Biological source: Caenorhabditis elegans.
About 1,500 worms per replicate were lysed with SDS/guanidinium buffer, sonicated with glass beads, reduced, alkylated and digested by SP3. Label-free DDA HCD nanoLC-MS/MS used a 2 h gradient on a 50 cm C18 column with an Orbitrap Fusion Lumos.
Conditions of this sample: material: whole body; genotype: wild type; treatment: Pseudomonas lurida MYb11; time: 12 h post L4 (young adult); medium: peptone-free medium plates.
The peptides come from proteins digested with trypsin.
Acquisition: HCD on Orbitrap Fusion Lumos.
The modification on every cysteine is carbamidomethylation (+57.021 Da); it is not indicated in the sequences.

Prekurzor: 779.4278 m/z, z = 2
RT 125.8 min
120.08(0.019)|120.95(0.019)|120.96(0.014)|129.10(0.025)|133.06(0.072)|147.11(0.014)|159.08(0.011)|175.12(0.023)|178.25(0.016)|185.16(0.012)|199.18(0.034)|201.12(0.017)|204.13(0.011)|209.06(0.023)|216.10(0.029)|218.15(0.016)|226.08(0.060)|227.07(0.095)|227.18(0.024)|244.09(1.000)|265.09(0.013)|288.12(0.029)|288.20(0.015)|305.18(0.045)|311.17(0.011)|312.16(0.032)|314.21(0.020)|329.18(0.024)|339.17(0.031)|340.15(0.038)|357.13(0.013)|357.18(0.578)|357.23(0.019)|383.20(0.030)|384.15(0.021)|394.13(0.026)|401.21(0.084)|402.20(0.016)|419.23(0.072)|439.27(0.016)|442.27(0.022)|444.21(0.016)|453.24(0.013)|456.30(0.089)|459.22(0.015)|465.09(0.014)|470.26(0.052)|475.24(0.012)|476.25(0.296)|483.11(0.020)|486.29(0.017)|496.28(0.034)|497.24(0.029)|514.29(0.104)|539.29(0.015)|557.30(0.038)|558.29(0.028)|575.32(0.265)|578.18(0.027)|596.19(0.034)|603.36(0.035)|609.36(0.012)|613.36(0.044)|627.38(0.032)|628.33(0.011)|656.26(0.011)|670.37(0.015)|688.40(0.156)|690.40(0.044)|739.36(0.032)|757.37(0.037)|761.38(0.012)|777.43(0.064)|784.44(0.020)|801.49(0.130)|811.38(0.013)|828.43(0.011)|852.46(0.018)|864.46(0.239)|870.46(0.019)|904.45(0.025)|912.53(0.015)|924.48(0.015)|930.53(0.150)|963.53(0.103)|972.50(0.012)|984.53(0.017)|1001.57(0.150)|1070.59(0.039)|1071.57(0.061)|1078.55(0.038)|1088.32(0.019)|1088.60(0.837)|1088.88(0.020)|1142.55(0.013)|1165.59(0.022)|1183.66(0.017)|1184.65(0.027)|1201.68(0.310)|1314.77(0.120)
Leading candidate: DQLISAELIVGNSAK
Conf.: 0.99
Runners-up: -
Chemical formula: C67H116N18O24
Mass error: +0.0 ppm
Share of listed intensity explained: 76%
Backbone bonds with an ion: 13 of 14
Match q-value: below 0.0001
From protein: Dolichyl-diphosphooligosaccharide--protein glycosyltransferase 48 kDa subunit (ostb-1, P45971)
Position in protein: 155-169
Protein's organism: Caenorhabditis elegans
Measured neutral mass: 1556.841 Da
Stretches of unproven order: D1-Q2
Labelled peaks: 129.10 [y1-H2O] | 147.11 [y1] | 159.08 [int. SA] | 199.18 [int. LI-CO] | 201.12 [y2-NH3] | 216.10 [a2] | 218.15 [y2] | 226.08 [b2-H2O] | 227.07 [b2-NH3] | 227.18 [int. LI] | 244.09 [b2] | 288.12 [int. SAE] | 305.18 [y3] | 314.21 [int. LIS] | 329.18 [a3] | 339.17 [b3-H2O] | 340.15 [b3-NH3] | 357.18 [b3] | 401.21 [int. ISAE] | 402.20 [y4-NH3] | 419.23 [y4] | 453.24 [b4-NH3] | 459.22 [y5-NH3] | 470.26 [b4] | 476.25 [y5] | 539.29 [b5-H2O] | 557.30 [b5] | 558.29 [y6-NH3] | 575.32 [y6] | 628.33 [b6] | 688.40 [y7] | 739.36 [b7-H2O] | 757.37 [b7] | 801.49 [y8] | 852.46 [b8-H2O] | 870.46 [b8] | 930.53 [y9] | 984.53 [y10-NH3] | 1001.57 [y10] | 1070.59 [y11-H2O] | 1071.57 [y11-NH3] | 1088.60 [y11] | 1183.66 [y12-H2O] | 1184.65 [y12-NH3] | 1201.68 [y12] | 1314.77 [y13]